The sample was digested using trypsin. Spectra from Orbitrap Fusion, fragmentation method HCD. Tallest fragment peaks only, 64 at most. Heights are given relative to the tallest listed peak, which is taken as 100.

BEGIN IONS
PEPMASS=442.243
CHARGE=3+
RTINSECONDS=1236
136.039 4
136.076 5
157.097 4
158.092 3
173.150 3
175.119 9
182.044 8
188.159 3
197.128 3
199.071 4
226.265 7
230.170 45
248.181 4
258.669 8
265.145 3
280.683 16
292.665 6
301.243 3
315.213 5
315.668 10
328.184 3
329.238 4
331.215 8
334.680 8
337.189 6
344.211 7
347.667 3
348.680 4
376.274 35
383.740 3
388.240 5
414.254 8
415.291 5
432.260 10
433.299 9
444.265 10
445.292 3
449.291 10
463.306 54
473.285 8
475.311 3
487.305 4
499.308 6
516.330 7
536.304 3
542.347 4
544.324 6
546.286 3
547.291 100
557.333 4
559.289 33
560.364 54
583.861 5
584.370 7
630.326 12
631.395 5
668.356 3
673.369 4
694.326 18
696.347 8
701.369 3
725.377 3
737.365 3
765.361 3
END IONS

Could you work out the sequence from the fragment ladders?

The precursor m/z of 442.243 at charge 3+ translates to a neutral mass of 1323.707 Da.

For the y series, read from the C-terminus and start from water plus a proton (19.018):
y1 376.274: +357.256 = K(+229.16)
y2 463.306: +87.032 = S
y3 560.364: +97.058 = P
y4 631.395: +71.031 = A
End of the y ladder to MH+: 693.32 = a gap (residues unknown)

Starting from a proton (1.007), the b series reads from the N-terminus:
b1 331.215: +330.208 = T with the terminal +229.16
b2 432.260: +101.045 = T
b3 547.291: +115.031 = D
b4 694.326: +147.035 = M(+15.99)
b5 765.361: +71.035 = A
Difference between MH+ less water and the last b ion: 541.34 = a gap (residues unknown)

Calculated mass 1323.711 Da; matched peptide (+229.16)-TTDM(+15.99)APSK(+229.16).

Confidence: 99%
Explained peaks: intact tag at 230.170 | y3++ at 280.683 | b1+ at 331.215 | y1+ at 376.274 | b2-H2O+ at 414.254 | b2+ at 432.260 | y2-H2O+ at 445.292 | y2+ at 463.306 | y3-H2O+ at 542.347 | b3+ at 547.291 | y3+ at 560.364 | b4-CH4SO+ at 630.326 | y4+ at 631.395 | b4+ at 694.326 | b5-CH4SO+ at 701.369 | a5+ at 737.365 | b5+ at 765.361